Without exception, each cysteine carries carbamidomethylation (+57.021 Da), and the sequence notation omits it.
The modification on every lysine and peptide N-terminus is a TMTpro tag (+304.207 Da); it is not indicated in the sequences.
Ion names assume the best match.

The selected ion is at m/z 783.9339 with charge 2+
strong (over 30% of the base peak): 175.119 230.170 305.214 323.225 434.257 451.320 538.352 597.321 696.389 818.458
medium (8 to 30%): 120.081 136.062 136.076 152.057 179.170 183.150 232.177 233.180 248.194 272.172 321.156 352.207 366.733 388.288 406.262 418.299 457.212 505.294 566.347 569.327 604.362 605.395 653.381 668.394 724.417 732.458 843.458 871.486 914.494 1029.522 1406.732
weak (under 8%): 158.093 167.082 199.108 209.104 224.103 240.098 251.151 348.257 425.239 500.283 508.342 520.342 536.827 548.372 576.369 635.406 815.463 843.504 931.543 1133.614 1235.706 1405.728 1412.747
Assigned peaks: F immonium at 120.081 | Y immonium at 136.076 | whole tag at 305.214 | a1 at 406.262 | b1 at 434.257 | y1 at 451.320 | y2-18 at 520.342 | y2 at 538.352 | a2 at 569.327 | b2 at 597.321 | y3 at 653.381 | a3 at 668.394 | b3 at 696.389 | y4 at 724.417 | a4 at 815.463 | b4 at 843.458 | y5 at 871.486 | b5 at 914.494 | b6 at 1029.522 | y7 at 1133.614
Rank 1: EYVFADSK
Match confidence: 0.90
PTMs: only the fixed ones
Molecular formula: C60[13C]14H113N11[15N]4O21
Calculated mass: 1565.8587 Da
Share of listed intensity explained: 51%
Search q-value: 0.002
Taxon: Mus musculus
Precursor neutral mass: 1565.853 Da
Order not shown by the fragments: none

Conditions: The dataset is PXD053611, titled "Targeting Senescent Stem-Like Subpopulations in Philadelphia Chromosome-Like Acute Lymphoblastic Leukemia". Species sampled: Mus musculus. Recorded for this sample: run type: fraction series; material: leukemia cells from xenograft; health: CRLF2-rearranged Ph-like B-cell acute lymphoblastic leukemia; treatment: ruxolitinib in vivo; extract: TiO2 phosphopeptide enrichment; mixed channels: ruxolitinib 0, 3, 7, 28, 56 days in two xenograft models; fraction: 18. Proteins were digested with trypsin. Instrument = Q Exactive HF; fragmentation = HCD.